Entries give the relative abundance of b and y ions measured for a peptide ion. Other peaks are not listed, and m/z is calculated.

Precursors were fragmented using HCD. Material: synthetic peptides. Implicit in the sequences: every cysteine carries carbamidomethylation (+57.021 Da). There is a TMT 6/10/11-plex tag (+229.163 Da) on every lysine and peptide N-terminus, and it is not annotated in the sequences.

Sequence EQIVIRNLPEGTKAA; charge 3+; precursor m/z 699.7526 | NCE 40
161.092 ... 30 "y2" / 359.213 ... 160 "b1" / 451.761 ... 40 "y7²⁺" /
484.808 ... 100 "b6²⁺" / 487.271 ... 200 "b2" / 518.350 ... 50 "y3" /
541.830 ... 110 "b7²⁺" / 598.372 ... 30 "b8²⁺" / 600.355 ... 230 "b3" /
619.398 ... 50 "y4" / 643.375 ... 30 "y10²⁺" / 646.898 ... 30 "b9²⁺" /
676.419 ... 280 "y5" / 699.424 ... 999 "b4" / 699.917 ... 280 "y11²⁺" /
711.419 ... 70 "b10²⁺" / 749.451 ... 30 "y12²⁺" / 805.462 ... 70 "y6" /
805.993 ... 30 "y13²⁺" / 812.508 ... 120 "b5" / 870.022 ... 70 "y14²⁺" /
902.514 ... 380 "y7" / 1015.599 ... 40 "y8" / 1129.641 ... 30 "y9" /
1195.736 ... 40 "b8"

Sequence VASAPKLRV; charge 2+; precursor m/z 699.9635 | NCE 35
274.187 ... 50 "y2" / 329.239 ... 999 "b1" / 387.271 ... 40 "y3" /
400.276 ... 390 "b2" / 421.295 ... 40 "y5²⁺" / 456.813 ... 30 "y6²⁺" /
487.308 ... 290 "b3" / 506.831 ... 70 "b6²⁺" / 535.848 ... 40 "y8²⁺" /
558.345 ... 290 "b4" / 563.373 ... 110 "b7²⁺" / 641.424 ... 390 "b8²⁺" /
841.582 ... 310 "y5" / 912.619 ... 110 "y6" / 999.651 ... 340 "y7" /
1070.688 ... 789 "y8"

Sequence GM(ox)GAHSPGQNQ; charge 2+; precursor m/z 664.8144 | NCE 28
261.119 ... 150 "y2" / 393.692 ... 50 "b6²⁺" / 446.199 ... 50 "y4" /
470.729 ... 80 "b8²⁺" / 534.758 ... 290 "b9²⁺" / 543.252 ... 999 "y5" /
562.286 ... 110 "b4" / 591.780 ... 410 "b10²⁺" / 630.284 ... 240 "y6" /
699.345 ... 380 "b5" / 786.377 ... 689 "b6" / 1068.509 ... 80 "b9"

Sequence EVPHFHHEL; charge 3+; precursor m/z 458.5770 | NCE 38
132.102 ... 100 "y1" / 261.145 ... 10 "y2" / 346.700 ... 350 "b4²⁺" /
359.213 ... 480 "b1" / 398.203 ... 180 "y3" / 410.198 ... 10 "y6²⁺" /
420.234 ... 110 "b5²⁺" / 458.281 ... 999 "b2" / 458.725 ... 10 "y7²⁺" /
488.764 ... 170 "b6²⁺" / 535.262 ... 50 "y4" / 555.334 ... 110 "b3" /
557.293 ... 30 "b7²⁺" / 682.331 ... 20 "y5" / 692.393 ... 180 "b4" /
819.390 ... 10 "y6" / 839.461 ... 150 "b5" / 976.520 ... 30 "b6"

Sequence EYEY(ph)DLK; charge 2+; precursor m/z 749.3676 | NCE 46
359.213 ... 999 "b1" / 376.276 ... 509 "y1" / 489.360 ... 549 "y2" /
522.276 ... 300 "b2" / 604.387 ... 80 "y3" / 651.319 ... 310 "b3" /
847.416 ... 30 "y4" / 894.348 ... 50 "b4" / 1009.375 ... 140 "b5" /
1122.459 ... 10 "b6" / 1139.522 ... 10 "y6"

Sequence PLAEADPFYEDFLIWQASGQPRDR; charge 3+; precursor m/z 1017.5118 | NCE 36
175.119 ... 311 "y1" / 290.146 ... 55 "y2" / 440.307 ... 155 "b2" /
443.728 ... 33 "y8²⁺" / 511.344 ... 144 "b3" / 600.797 ... 78 "y10²⁺" /
640.387 ... 189 "b4" / 711.424 ... 111 "b5" / 713.881 ... 22 "y12²⁺" /
787.415 ... 322 "y13²⁺" / 815.412 ... 55 "y7" / 826.451 ... 999 "b6" /
844.929 ... 78 "y14²⁺" / 886.449 ... 55 "y8" / 923.504 ... 55 "b7" /
1070.572 ... 289 "b8" / 1113.042 ... 799 "y18²⁺" / 1200.587 ... 67 "y10" /
1233.635 ... 100 "b9" / 1477.705 ... 89 "b11"

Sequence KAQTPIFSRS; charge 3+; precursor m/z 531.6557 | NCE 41
106.050 ... 70 "y1" / 262.151 ... 90 "y2" / 294.218 ... 240 "b1²⁺" /
329.736 ... 250 "b2²⁺" / 349.183 ... 100 "y3" / 353.698 ... 20 "y6²⁺" /
393.766 ... 769 "b3²⁺" / 444.289 ... 999 "b4²⁺" / 492.816 ... 110 "b5²⁺" /
496.251 ... 200 "y4" / 549.358 ... 440 "b6²⁺" / 587.428 ... 100 "b1" /
609.336 ... 90 "y5" / 622.892 ... 80 "b7²⁺" / 658.465 ... 30 "b2" /
666.408 ... 80 "b8²⁺" / 706.388 ... 440 "y6" / 786.524 ... 70 "b3" /
807.436 ... 80 "y7" / 887.571 ... 50 "b4" / 935.495 ... 40 "y8" /
1006.532 ... 120 "y9"

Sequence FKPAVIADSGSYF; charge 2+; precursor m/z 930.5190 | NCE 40
166.086 ... 87 "y1" / 329.150 ... 174 "y2" / 377.239 ... 232 "b1" /
557.873 ... 738 "b6²⁺" / 593.392 ... 304 "b7²⁺" / 650.905 ... 999 "b8²⁺" /
694.421 ... 174 "b9²⁺" / 722.932 ... 174 "b10²⁺" / 734.497 ... 463 "b2" /
766.448 ... 43 "b11²⁺" / 831.549 ... 29 "b3" / 902.586 ... 246 "b4" /
1001.655 ... 261 "b5" / 1114.739 ... 101 "b6" / 1185.776 ... 43 "b7" /
1300.803 ... 72 "b8" / 1444.856 ... 14 "b10"

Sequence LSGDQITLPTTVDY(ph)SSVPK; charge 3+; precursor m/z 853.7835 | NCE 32
343.254 ... 20 "b1" / 376.276 ... 100 "y1" / 473.328 ... 999 "y2" /
572.397 ... 90 "y3" / 602.335 ... 60 "b4" / 659.429 ... 70 "y4" /
730.393 ... 110 "b5" / 746.461 ... 90 "y5" / 751.871 ... 50 "y11²⁺" /
843.477 ... 70 "b6" / 944.525 ... 160 "b7" / 989.491 ... 50 "y6" /
1057.609 ... 370 "b8" / 1104.518 ... 80 "y7" / 1203.586 ... 30 "y8" /
1255.710 ... 20 "b10" / 1455.826 ... 20 "b12" / 1502.734 ... 30 "y11"

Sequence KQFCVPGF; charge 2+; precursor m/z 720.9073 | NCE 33
166.086 ... 10 "y1" / 223.108 ... 30 "y2" / 320.160 ... 430 "y3" /
419.229 ... 20 "y4" / 511.797 ... 999 "b4²⁺" / 561.331 ... 579 "b5²⁺" /
587.428 ... 40 "b1" / 609.857 ... 20 "b6²⁺" / 638.368 ... 70 "b7²⁺" /
715.487 ... 20 "b2" / 862.555 ... 30 "b3" / 1022.586 ... 110 "b4" /
1121.654 ... 100 "b5"

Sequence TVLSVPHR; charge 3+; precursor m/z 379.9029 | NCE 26
175.119 ... 200 "y1" / 205.119 ... 310 "y3²⁺" / 254.653 ... 20 "y4²⁺" /
312.178 ... 110 "y2" / 331.218 ... 60 "b1" / 409.231 ... 999 "y3" /
430.286 ... 330 "b2" / 508.299 ... 50 "y4" / 543.370 ... 240 "b3" /
595.331 ... 170 "y5" / 630.402 ... 579 "b4" / 729.471 ... 40 "b5"

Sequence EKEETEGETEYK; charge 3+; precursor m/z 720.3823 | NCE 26
358.739 ... 60 "b2²⁺" / 359.213 ... 70 "b1" / 376.276 ... 270 "y1" /
423.260 ... 180 "b3²⁺" / 487.782 ... 430 "b4²⁺" / 538.305 ... 210 "b5²⁺" /
539.339 ... 559 "y2" / 602.827 ... 769 "b6²⁺" / 631.337 ... 290 "b7²⁺" /
668.382 ... 270 "y3" / 695.859 ... 999 "b8²⁺" / 746.383 ... 400 "b9²⁺" /
769.429 ... 480 "y4" / 810.904 ... 789 "b10²⁺" / 892.436 ... 290 "b11²⁺" /
898.472 ... 90 "y5" / 955.493 ... 310 "y6"

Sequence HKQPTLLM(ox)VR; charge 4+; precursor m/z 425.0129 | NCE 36
175.119 ... 240 "y1" / 184.118 ... 220 "b1²⁺" / 242.167 ... 30 "b2³⁺" /
267.657 ... 20 "y4²⁺" / 274.187 ... 100 "y2" / 284.853 ... 270 "b3³⁺" /
362.747 ... 849 "b2²⁺" / 367.229 ... 150 "b1" / 421.223 ... 170 "y3" /
423.249 ... 10 "y7²⁺" / 426.276 ... 80 "b7³⁺" / 426.776 ... 999 "b3²⁺" /
475.303 ... 20 "b4²⁺" / 508.311 ... 50 "b9³⁺" / 525.827 ... 160 "b5²⁺" /
534.307 ... 220 "y4" / 582.369 ... 40 "b6²⁺" / 647.391 ... 160 "y5" /
748.439 ... 60 "y6" / 845.491 ... 30 "y7"

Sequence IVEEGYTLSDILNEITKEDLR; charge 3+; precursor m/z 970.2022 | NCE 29
288.203 ... 888 "y2" / 343.254 ... 222 "b1" / 700.408 ... 111 "b4" /
786.962 ... 333 "y11²⁺" / 920.493 ... 111 "b6" / 1021.540 ... 111 "b7" /
1283.676 ... 222 "y20²⁺" / 1311.202 ... 999 "b19²⁺" / 1336.683 ... 222 "b10" /
1346.748 ... 111 "y9" / 1367.744 ... 111 "b20²⁺"